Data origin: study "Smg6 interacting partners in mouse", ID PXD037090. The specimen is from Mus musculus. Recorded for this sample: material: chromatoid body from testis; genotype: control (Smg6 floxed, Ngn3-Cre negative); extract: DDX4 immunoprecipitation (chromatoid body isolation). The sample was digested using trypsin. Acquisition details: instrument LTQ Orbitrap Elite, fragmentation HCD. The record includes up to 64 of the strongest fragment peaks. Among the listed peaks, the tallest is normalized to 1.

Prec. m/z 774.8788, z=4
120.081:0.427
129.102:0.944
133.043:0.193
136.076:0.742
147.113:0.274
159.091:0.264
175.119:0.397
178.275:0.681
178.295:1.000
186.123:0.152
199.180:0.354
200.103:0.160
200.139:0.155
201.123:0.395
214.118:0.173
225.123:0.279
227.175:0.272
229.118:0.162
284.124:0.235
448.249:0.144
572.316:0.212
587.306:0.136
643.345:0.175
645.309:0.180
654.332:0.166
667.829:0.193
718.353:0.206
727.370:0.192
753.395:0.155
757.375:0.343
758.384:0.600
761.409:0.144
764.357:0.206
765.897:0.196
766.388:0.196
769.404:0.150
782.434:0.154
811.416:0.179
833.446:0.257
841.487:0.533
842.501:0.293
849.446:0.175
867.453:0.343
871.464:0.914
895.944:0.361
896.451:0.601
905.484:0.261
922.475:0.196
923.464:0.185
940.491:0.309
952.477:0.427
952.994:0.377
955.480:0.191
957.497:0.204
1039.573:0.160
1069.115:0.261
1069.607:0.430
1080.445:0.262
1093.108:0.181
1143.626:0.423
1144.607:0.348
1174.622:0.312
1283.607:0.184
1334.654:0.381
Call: ILASSC[Carbamidomethyl]C[Carbamidomethyl]SSNILGSVNVC[Carbamidomethyl]GFEPDQVKVR, probability 90%
Modified residues: carbamidomethylation on C6, carbamidomethylation on C7 and carbamidomethylation on C18; Formula: C129H214N38O44S3; Theoretical neutral mass: 3095.4838 Da; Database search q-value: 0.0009; Protein: Outer dense fiber protein 1 (Odf1, Q61999); Organism: Mus musculus; Precursor neutral mass: 3095.486 Da; Stretches of unproven order: A3-N10, G13-V17, G19-E21, P22-V27
Fragment ions:
120.081:0.427 (Imm-F)
129.102:0.944 (unassigned)
133.043:0.193 (Imm-C(cam))
136.076:0.742 (unassigned)
147.113:0.274 (unassigned)
159.091:0.264 (unassigned)
175.119:0.397 (y1)
178.275:0.681 (unassigned)
178.295:1.000 (unassigned)
186.123:0.152 (unassigned)
199.180:0.354 (a2)
200.103:0.160 (unassigned)
200.139:0.155 (unassigned)
201.123:0.395 (unassigned)
214.118:0.173 (unassigned)
225.123:0.279 (unassigned)
227.175:0.272 (b2)
229.118:0.162 (unassigned)
284.124:0.235 (unassigned)
448.249:0.144 (unassigned)
572.316:0.212 (unassigned)
587.306:0.136 (unassigned)
643.345:0.175 (unassigned)
645.309:0.180 (unassigned)
654.332:0.166 (unassigned)
667.829:0.193 (y11++)
718.353:0.206 (unassigned)
727.370:0.192 (unassigned)
753.395:0.155 (unassigned)
757.375:0.343 (unassigned)
758.384:0.600 (unassigned)
761.409:0.144 (unassigned)
764.357:0.206 (unassigned)
765.897:0.196 (unassigned)
766.388:0.196 (unassigned)
769.404:0.150 (unassigned)
782.434:0.154 (unassigned)
811.416:0.179 (unassigned)
833.446:0.257 (unassigned)
841.487:0.533 (y7)
842.501:0.293 (unassigned)
849.446:0.175 (unassigned)
867.453:0.343 (unassigned)
871.464:0.914 (unassigned)
895.944:0.361 (y16++)
896.451:0.601 (y16++ iso1)
905.484:0.261 (unassigned)
922.475:0.196 (unassigned)
923.464:0.185 (unassigned)
940.491:0.309 (unassigned)
952.477:0.427 (unassigned)
952.994:0.377 (unassigned)
955.480:0.191 (unassigned)
957.497:0.204 (unassigned)
1039.573:0.160 (unassigned)
1069.115:0.261 (unassigned)
1069.607:0.430 (unassigned)
1080.445:0.262 (b10)
1093.108:0.181 (unassigned)
1143.626:0.423 (unassigned)
1144.607:0.348 (unassigned)
1174.622:0.312 (y10)
1283.607:0.184 (unassigned)
1334.654:0.381 (y11)